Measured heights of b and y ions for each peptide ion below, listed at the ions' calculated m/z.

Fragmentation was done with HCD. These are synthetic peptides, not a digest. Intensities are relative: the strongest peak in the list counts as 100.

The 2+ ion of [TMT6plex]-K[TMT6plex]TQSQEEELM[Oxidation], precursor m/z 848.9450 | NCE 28
(166.053 11) [y1]|(279.137 12) [y2]|(408.180 1) [y3]
(516.316 4) [b5++]|(537.222 2) [y4]|(580.837 11) [b6++]
(587.428 4) [b1]|(645.359 20) [b7++]|(688.476 1) [b2]
(709.880 87) [b8++]|(766.422 100) [b9++]|(903.566 2) [b4]
(1031.625 2) [b5]|(1160.668 3) [b6]|(1289.710 4) [b7]
(1418.753 5) [b8]|(1531.837 2) [b9]

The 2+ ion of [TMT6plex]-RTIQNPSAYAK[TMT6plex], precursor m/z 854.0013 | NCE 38
(376.276 100) [y1]|(386.271 39) [b1]|(447.313 59) [y2]
(470.282 24) [b6++]|(487.319 10) [b2]|(513.798 9) [b7++]
(549.317 18) [b8++]|(600.403 13) [b3]|(610.376 43) [y3]
(630.849 10) [b9++]|(666.367 14) [b10++]|(681.413 17) [y4]
(728.462 18) [b4]|(768.445 16) [y5]|(842.505 42) [b5]
(865.498 100) [y6]|(979.541 30) [y7]|(1097.626 18) [b8]
(1107.600 12) [y8]|(1220.684 13) [y9]|(1260.690 9) [b9]
(1321.731 16) [y10]|(1331.727 17) [b10]

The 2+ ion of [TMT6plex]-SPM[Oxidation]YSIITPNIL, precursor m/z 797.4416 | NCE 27
(245.186 6) [y2]|(359.229 2) [y3]|(456.282 77) [y4]
(557.329 25) [y5]|(561.290 3) [b3]|(724.354 3) [b4]
(811.386 8) [b5]|(924.470 28) [b6]|(1037.554 51) [b7]
(1138.602 100) [b8]|(1349.697 6) [b10]

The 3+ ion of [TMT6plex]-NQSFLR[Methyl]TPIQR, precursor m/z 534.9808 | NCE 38
(175.119 100) [y1]|(257.161 18) [y4++]|(303.178 9) [y2]
(307.685 6) [y5++]|(344.213 17) [b1]|(416.262 8) [y3]
(449.285 2) [y7++]|(472.272 25) [b2]|(495.290 23) [b6++]
(513.314 93) [y4]|(522.819 4) [y8++]|(545.814 42) [b7++]
(559.304 49) [b3]|(566.335 8) [y9++]|(594.340 5) [b8++]
(614.362 52) [y5]|(630.365 14) [y10++]|(650.882 69) [b9++]
(706.372 59) [b4]|(714.912 57) [b10++]|(819.456 27) [b5]
(1300.757 2) [b9]

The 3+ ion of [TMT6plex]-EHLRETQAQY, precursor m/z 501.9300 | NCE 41
(182.081 53) [y1]|(248.639 7) [b2++]|(305.182 2) [b3++]
(359.213 22) [b1]|(383.232 19) [b4++]|(447.753 13) [b5++]
(496.272 33) [b2]|(498.277 39) [b6++]|(562.307 100) [b7++]
(597.825 14) [b8++]|(609.356 15) [b3]|(661.854 4) [b9++]
(995.547 7) [b6]|(1008.511 4) [y8]|(1123.606 5) [b7]
(1194.643 3) [b8]

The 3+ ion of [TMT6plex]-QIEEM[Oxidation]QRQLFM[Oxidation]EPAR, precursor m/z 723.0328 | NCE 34
(120.081 6) [immonium F]|(175.119 65) [y1]|(343.209 100) [y3]
(358.229 35) [b1]|(471.313 18) [b2]|(472.251 12) [y4]
(580.800 6) [b7++]|(600.355 29) [b3]|(644.829 6) [b8++]
(646.332 6) [y10++]|(729.398 53) [b4]|(766.355 6) [y6]
(774.906 6) [b10++]|(905.435 6) [y14++]|(912.945 6) [b12++]
(1007.498 6) [y8]